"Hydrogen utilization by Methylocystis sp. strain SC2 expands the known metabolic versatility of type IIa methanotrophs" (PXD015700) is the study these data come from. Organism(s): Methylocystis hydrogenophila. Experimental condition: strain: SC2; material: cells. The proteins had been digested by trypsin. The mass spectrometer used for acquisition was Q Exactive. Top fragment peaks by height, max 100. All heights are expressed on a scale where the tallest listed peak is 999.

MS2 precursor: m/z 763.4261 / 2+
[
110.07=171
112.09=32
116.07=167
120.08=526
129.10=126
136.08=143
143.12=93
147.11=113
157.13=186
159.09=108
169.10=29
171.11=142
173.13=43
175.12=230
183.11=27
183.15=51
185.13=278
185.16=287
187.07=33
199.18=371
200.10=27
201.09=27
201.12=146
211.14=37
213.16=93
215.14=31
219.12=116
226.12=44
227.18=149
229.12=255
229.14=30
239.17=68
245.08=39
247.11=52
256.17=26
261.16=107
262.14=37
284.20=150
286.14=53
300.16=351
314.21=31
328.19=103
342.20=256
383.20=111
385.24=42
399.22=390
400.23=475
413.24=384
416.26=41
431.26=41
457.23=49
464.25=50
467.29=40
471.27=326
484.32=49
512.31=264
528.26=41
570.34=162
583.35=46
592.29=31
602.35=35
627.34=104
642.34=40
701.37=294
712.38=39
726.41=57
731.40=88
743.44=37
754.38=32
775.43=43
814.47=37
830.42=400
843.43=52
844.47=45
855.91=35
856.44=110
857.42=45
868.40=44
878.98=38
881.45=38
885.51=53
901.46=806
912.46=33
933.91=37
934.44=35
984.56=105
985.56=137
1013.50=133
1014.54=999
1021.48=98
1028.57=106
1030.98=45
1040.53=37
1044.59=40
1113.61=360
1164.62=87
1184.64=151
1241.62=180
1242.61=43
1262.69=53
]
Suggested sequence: LDLAVIAEMVAPGAR, secure, 99%
PTMs: none; Elemental formula: C67H116N18O20S; Calculated monoisotopic mass: 1524.8334 Da; Error: +2.8 ppm; Explained intensity: 60%; Bond coverage: 11 of 14; From protein: Methionine biosynthesis protein MetW (metW, A0ABX6EHW7); Precursor neutral mass: 1524.838 Da; Residues the ladder does not order: L1-D2, P12-A14
Marked peaks:
175.12,y1 +R
400.23,y4 +PGA
471.27,y5 +A
570.34,y6 +V
701.37,y7 +M
830.42,y8 +E
901.46,y9 +A
1014.54,y10 +I
1113.61,y11 +V
1184.64,y12 +A
229.12,b2 +LD
342.20,b3 +L
413.24,b4 +A
512.31,b5 +V
383.20,y4-NH3
1262.69,b13-H2O
201.12,a2
314.21,a3
385.24,a4
143.12,int(AV-CO)
157.13,int(LA-CO)
169.10,int(AP)
171.11,int(AV)
185.13,int(LA)
185.16,int(VI-CO)
201.09,int(AE)
213.16,int(VI)
226.12,int(APG)
284.20,int(LAV)
300.16,int(DLA)
399.22,int(DLAV)
112.09,imm(R-NH3)